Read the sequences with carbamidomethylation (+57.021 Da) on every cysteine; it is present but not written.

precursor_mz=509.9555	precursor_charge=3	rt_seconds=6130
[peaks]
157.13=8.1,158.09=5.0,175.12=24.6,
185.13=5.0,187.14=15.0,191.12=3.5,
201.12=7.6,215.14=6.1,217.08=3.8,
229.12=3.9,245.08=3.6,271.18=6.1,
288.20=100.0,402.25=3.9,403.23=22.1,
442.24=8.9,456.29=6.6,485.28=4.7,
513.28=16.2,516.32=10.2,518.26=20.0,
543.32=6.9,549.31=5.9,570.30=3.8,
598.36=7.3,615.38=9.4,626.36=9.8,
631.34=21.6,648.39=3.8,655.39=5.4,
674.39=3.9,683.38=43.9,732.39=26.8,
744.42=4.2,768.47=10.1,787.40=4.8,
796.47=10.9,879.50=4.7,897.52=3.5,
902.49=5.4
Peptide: GRVEALGLTLDDLR
ID confidence: 99%
Mods: none
Theoretical neutral mass: 1526.8417 Da
From protein: Molybdopterin biosynthesis protein (SPO2639, Q5LQ57)
Precursor neutral mass: 1526.845 Da
Order not shown by the fragments: G1-E4
Ions assigned: 175.12: y1; 288.20: y2; 403.23: y3; 518.26: y4; 631.34: y5; 732.39: y6; 902.49: y8; 442.24: b4; 513.28: b5; 626.36: b6; 683.38: b7; 796.47: b8; 897.52: b9; 158.09: y1-NH3; 271.18: y2-NH3; 879.50: b9-H2O; 485.28: a5; 598.36: a6; 655.39: a7; 768.47: a8; 157.13: int AL-CO; 185.13: int AL; 187.14: int LT-CO; 201.12: int VE-CO; 215.14: int LT; 229.12: int VE

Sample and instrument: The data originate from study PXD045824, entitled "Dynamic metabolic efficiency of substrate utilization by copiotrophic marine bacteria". Species in the dataset: Alteromonas macleodii and Ruegeria pomeroyi DSS-3. The sample: strain: DSS-3; material: cells; medium: acetate. The digestion used trypsin. The experiment used Orbitrap Fusion as its mass spectrometer.